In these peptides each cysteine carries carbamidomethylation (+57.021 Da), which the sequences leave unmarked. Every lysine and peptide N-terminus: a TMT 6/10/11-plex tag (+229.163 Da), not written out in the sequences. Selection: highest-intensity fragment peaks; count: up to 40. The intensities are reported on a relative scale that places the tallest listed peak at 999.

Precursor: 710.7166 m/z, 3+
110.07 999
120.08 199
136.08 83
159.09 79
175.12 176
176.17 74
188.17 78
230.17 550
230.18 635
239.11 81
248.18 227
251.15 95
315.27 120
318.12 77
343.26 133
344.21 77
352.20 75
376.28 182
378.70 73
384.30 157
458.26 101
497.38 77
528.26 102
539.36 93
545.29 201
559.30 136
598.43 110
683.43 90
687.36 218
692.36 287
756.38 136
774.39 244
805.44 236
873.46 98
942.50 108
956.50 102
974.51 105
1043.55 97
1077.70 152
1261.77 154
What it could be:
1) NGGTQSVTLTHLFPLCR (near certain, 99%)
Modifications: only the fixed ones
Chemical formula: C90[13C]4H153N26[15N]O27S
Monoisotopic mass: 2129.1254 Da
Precursor error: +1.2 ppm
Share of listed intensity explained: 64%
Cleavages seen: 13 of 16
Source protein: Helicase MOV-10 (MOV10, Q9HCE1)
Organism: Homo sapiens
Observed mass: 2129.128 Da
Order taken from the database: P14-C16
Peaks accounted for:
* 175.12 = y1
* 545.29 = y4
* 692.36 = y5
* 805.44 = y6
* 942.50 = y7
* 1043.55 = y8
* 344.21 = b1
* 458.26 = b3
* 559.30 = b4
* 687.36 = b5
* 774.39 = b6
* 873.46 = b7
* 974.51 = b8
* 318.12 = y2-NH3
* 528.26 = y4-NH3
* 756.38 = b6-H2O
* 956.50 = b8-H2O
* 239.11 = internal TH
* 251.15 = internal HL
* 352.20 = internal LTH
* 110.07 = immonium H
* 120.08 = immonium F
* 230.17 = tag ion

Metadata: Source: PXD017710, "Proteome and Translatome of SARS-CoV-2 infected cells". The sample derives from Homo sapiens. Experimental condition: run type: fraction series; material: cells; fraction: 8. Cleavage enzyme: trypsin. Instrument: Q Exactive HF (fragmentation by HCD).